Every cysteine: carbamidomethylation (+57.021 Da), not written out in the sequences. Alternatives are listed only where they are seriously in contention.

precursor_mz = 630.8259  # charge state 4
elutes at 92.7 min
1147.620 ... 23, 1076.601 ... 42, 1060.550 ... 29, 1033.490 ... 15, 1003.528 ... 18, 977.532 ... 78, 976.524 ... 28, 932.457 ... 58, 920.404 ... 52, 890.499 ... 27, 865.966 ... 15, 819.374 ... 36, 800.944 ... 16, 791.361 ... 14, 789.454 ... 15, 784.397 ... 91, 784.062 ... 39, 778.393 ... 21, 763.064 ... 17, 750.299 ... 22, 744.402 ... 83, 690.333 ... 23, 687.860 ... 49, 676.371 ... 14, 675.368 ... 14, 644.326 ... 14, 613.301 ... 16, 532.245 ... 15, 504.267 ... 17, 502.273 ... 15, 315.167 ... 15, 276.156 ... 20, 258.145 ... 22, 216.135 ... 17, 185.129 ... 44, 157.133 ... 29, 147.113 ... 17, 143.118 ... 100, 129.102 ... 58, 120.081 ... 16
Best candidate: GLSKEEM(ox)EILNSLKLEADEVEK [99%]
PTMs: oxidation on M7
Calculated mass: 2519.2677 Da
Intensity explained: 63%
Protein match: Violaxanthin de-epoxidase (KIW84_030223, A0A9D4XP18)
Location: 434-455
Measured neutral mass: 2519.274 Da
Order not fixed by the main ion series: G1-L2, K4-E6, N11-L13, A17-D18, E19-V20
Explained peaks:
- y1-H2O, 129.102
- a2, 143.118
- y1, 147.113
- int SK, 216.135
- b3, 258.145
- y2, 276.156
- int LNS, 315.167
- y4, 504.267
- b6, 644.326
- y12(2+), 687.860
- y6, 690.333
- y13(2+), 744.402
- y20(3+), 784.062
- y20(3+) M+1, 784.397
- b7, 791.361
- y14(2+), 800.944
- y7, 819.374
- b8, 920.404
- y8, 932.457
- b9, 1033.490
- y9, 1060.550

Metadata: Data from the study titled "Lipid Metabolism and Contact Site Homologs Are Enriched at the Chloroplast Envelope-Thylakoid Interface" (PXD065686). Organism: Lathyrus oleraceus. The sample: material: chloroplast membrane fraction; extract: sucrose gradient membrane fraction, in-gel tryptic digest. Enzyme: trypsin. Measurements were performed with Orbitrap Eclipse as the instrument.